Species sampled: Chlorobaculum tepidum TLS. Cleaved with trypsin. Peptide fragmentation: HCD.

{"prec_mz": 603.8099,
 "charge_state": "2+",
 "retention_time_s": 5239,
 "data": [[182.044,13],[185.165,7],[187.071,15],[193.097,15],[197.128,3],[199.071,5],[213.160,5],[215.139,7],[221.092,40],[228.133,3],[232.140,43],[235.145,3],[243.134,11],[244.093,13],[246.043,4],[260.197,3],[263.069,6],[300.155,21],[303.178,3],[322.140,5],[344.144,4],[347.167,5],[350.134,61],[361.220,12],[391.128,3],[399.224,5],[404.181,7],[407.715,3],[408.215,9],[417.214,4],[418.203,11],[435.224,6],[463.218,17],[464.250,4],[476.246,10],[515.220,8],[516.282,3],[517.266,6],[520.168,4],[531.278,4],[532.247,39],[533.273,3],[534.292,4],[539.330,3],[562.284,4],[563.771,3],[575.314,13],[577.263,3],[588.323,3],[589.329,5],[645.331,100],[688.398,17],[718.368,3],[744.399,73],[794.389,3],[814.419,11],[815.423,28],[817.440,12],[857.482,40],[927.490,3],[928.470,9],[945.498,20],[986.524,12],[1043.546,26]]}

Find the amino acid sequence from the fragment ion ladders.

Precursor record: m/z 603.8099 | charge 2+ | neutral mass 1205.605 Da.

y ions: C-terminus first, starting mass water plus a proton (19.018):
y2 232.140: +213.122 = a gap consistent with G + R, or N + V
y3 347.167: +115.027 = D
y4 418.203: +71.036 = A
y5 532.247: +114.044 = N
y6 645.331: +113.084 = L/I
y7 744.399: +99.068 = V
y8 857.482: +113.083 = L/I
y9 986.524: +129.042 = E
y10 1043.546: +57.022 = G
Step from the final y ion to the whole peptide (MH+): 163.07 = Y

b series | from N-terminus | start H+ (1.007):
b2 221.092: +220.085 = a gap consistent with G + Y
b3 350.134: +129.042 = E
b4 463.218: +113.084 = L/I
b5 562.284: +99.066 = V

Result: YGELVLNAD(213.122 Da), incomplete where a mass is shown. I and L are not distinguished.

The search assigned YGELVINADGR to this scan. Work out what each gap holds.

- GR: calculated 213.123, observed 213.122
Calculated mass 1205.604 Da; observed 1205.605 Da.

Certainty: 99%
Matched peaks: y6 = 645.33, y7 = 744.40, b3 = 350.13, y2 = 232.14, y8 = 857.48, b2 = 221.09, y5 = 532.25, y10 = 1043.55, GEL internal = 300.16, b4 = 463.22, GE internal = 187.07, a2 = 193.10, ADG internal = 244.09, y9 = 986.52, y4 = 418.20, EL internal = 243.13, y5-NH3 = 515.22, EL-CO internal = 215.14, LV-CO internal = 185.17, a4 = 435.22, y3 = 347.17, GELV internal = 399.22, a3 = 322.14, LV internal = 213.16, a5 = 534.29, b5 = 562.28, IN internal = 228.13
Likely co-fragmented peptide: DM(+15.99)QELVDSVR, 2+, precursor 604.28. Ions: b2 = 263.07, y3 = 361.22, b3 = 391.13, y4 = 476.25, b4 = 520.17, y5 = 575.31, y6 = 688.40, y7 = 817.44, y8 = 945.50